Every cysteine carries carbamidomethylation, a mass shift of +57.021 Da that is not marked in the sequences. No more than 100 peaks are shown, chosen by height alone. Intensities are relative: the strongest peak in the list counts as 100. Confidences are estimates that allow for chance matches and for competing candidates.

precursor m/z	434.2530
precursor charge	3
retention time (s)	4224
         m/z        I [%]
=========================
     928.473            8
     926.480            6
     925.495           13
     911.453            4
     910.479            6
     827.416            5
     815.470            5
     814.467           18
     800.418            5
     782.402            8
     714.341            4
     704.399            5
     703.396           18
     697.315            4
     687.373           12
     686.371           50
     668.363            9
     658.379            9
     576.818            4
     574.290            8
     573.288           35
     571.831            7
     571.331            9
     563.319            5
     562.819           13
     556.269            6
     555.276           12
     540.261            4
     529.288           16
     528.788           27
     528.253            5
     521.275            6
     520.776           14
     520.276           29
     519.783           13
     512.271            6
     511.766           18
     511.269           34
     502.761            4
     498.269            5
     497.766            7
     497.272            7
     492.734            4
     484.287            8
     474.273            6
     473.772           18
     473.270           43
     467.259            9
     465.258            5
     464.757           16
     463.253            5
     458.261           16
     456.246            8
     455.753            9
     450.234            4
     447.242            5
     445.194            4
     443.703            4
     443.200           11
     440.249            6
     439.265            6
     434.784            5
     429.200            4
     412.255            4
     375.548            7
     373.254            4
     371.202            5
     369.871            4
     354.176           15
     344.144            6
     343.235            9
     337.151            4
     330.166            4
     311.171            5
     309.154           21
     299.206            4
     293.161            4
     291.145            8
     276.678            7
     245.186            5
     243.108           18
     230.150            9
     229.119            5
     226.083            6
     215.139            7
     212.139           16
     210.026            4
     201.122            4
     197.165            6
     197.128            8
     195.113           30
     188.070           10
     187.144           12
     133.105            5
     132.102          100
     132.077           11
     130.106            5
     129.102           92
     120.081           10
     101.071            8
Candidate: KTIDDLKNQIL (confidence 0.99)
Modifications: none
Molecular formula: C57H101N15O19
Error: -2.0 ppm
Matched intensity: 43%
Backbone bonds with an ion: 9 of 10
Protein: Keratin, type I cytoskeletal 10 (KRT10, P13645)
Protein's organism: Homo sapiens
Neutral mass: 1299.737 Da
Order not shown by the fragments: K1-T2
Identified fragments:
- y1, 132.102
- y2, 245.186
- b2, 230.150
- b3, 343.235
- b4, 458.261
- b5, 573.288
- b6, 686.371
- b7, 814.467
- b8++, 464.757
- b9++, 528.788
- b2-H2O, 212.139
- b4-H2O, 440.249
- b5-H2O, 555.276
- b6-H2O, 668.363
- b8-H2O++, 455.753
- b8-NH3++, 456.246
- b9-H2O++, 519.783
- b9-NH3++, 520.276
- b10-NH3++, 576.818
- a6, 658.379
- int TID, 330.166
- int IDD, 344.144
- int KNQ, 371.202
- int TIDD, 445.194
- int LKNQ, 484.287
- imm Q, 101.071
- y1 13C, 133.105
- b8++ 13C, 465.258
- b9-NH3++ 13C, 520.776
- b9-NH3++ 13C2, 521.275
- b9++ 13C, 529.288
- b5 13C, 574.290
- b6 13C, 687.373
- b7 13C, 815.470

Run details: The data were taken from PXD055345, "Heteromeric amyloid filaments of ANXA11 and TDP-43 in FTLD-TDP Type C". The sample is from Homo sapiens. Sample conditions: material: prefrontal cortex, sarkosyl-insoluble filament extract; clinical group: FTLD-TDP type C; extract: sarkosyl-insoluble, chymotrypsin digest; fraction: 4. The peptides result from digestion with chymotrypsin. Instrument and fragmentation method: Q Exactive Plus, HCD.